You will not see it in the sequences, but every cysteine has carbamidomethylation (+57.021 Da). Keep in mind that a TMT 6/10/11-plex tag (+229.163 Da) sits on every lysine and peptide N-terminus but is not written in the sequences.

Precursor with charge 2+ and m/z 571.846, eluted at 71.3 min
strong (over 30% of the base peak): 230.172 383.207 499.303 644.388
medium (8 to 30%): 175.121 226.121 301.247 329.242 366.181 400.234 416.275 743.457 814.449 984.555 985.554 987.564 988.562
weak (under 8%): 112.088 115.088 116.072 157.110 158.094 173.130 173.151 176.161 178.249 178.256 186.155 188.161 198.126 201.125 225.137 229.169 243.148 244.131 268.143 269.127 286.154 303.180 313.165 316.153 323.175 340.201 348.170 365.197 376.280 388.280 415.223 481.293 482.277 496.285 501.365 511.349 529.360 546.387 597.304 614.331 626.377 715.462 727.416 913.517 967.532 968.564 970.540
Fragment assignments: 112.088: imm R-NH3 | 157.110: y1-H2O+ | 158.094: y1-NH3+ | 173.130: internal SL-CO | 175.121: y1+ | 198.126: internal PQ-CO | 201.125: internal SL | 226.121: internal PQ | 230.172: tag ion | 286.154: y2-NH3+ | 301.247: a1+ | 303.180: y2+ | 316.153: internal SLD | 329.242: b1+ | 383.207: y3-NH3+ | 388.280: a2+ | 400.234: y3+ | 415.223: internal SLDV | 416.275: b2+ | 481.293: y4-H2O+ | 482.277: y4-NH3+ | 499.303: y4+ | 501.365: a3+ | 511.349: b3-H2O+ | 529.360: b3+ | 597.304: y5-NH3+ | 614.331: y5+ | 626.377: b4-H2O+ | 644.388: b4+ | 715.462: a5+ | 727.416: y6+ | 743.457: b5+ | 814.449: y7+ | 968.564: b7+
Possible identities: {"VSLDVPQR": "99%"}
Mods: only the fixed ones | Elemental formula: C47[13C]4H88N13[15N]O15 | Calculated mass: 1141.6658 Da | Intensity explained: 76% | Bonds covered: 7 of 7 | Source protein: Peptide chain release factor 2 (prfB, B8FYY9) | Residues: 21-28 | Species: Desulfitobacterium hafniense | Residues the ladder does not order: none

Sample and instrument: Sampled organism(s): Desulfitobacterium hafniense DCB-2. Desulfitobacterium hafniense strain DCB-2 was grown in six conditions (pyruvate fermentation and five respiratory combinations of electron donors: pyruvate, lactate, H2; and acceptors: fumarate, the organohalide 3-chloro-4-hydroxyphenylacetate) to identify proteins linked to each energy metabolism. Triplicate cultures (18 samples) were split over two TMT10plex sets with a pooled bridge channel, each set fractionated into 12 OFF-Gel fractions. Sample conditions: strain: DCB-2; material: cells; extract: OFF-Gel peptide fraction; fraction: 07. Cleavage enzyme: trypsin. Setup: Orbitrap Fusion Lumos, HCD.